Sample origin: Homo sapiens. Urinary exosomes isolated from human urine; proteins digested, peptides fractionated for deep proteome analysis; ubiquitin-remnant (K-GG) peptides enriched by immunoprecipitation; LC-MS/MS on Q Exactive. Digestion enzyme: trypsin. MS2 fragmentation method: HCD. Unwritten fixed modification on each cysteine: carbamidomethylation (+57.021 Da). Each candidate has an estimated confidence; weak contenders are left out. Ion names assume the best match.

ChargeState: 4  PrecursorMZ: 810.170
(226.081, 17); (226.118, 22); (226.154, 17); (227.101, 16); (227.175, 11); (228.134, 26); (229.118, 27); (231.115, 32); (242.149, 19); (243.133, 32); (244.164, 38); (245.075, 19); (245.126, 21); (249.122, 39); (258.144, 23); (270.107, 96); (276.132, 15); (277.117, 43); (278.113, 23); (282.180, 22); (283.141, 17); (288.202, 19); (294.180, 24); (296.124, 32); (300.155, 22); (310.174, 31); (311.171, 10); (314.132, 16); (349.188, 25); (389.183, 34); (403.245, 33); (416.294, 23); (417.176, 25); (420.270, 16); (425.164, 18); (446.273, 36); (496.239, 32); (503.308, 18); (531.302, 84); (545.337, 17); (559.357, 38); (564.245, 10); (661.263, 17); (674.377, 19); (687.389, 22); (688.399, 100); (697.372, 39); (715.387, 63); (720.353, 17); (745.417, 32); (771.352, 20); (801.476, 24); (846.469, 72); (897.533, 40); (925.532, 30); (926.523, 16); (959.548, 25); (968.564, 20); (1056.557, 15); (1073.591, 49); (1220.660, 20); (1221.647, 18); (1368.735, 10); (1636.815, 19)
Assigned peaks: 416.294 = y3, 545.337 = y4, 674.377 = y5, 745.417 = y6, 846.469 = y7, 959.548 = y8, 1073.591 = y9, 1220.660 = y10, 1636.815 = y14, 403.245 = b3, 531.302 = b4, 715.387 = b6, 925.532 = b8, 1056.557 = y9-NH3, 697.372 = b6-H2O, 349.188 = b6-H2O²⁺, 503.308 = a4, 687.389 = a6, 897.533 = a8, 270.107 = internal PGD, 282.180 = internal PLA, 417.176 = internal PGDF, 564.245 = internal PGDFF, 688.399 = a6 iso1
Hits:
* RVFQPSPLASQFELPGDFFNLTAEEIKR picked at isotope +1 (confidence 0.85)
Modified residues: none; Calculated monoisotopic mass: 3235.6666 Da; Intensity explained: 49%; Bonds covered: 13 of 27; Taxon: Homo sapiens; Order taken from the database: R1-F3, P5-S6, P7-L8, A9-L14, P15-F18, I26-R28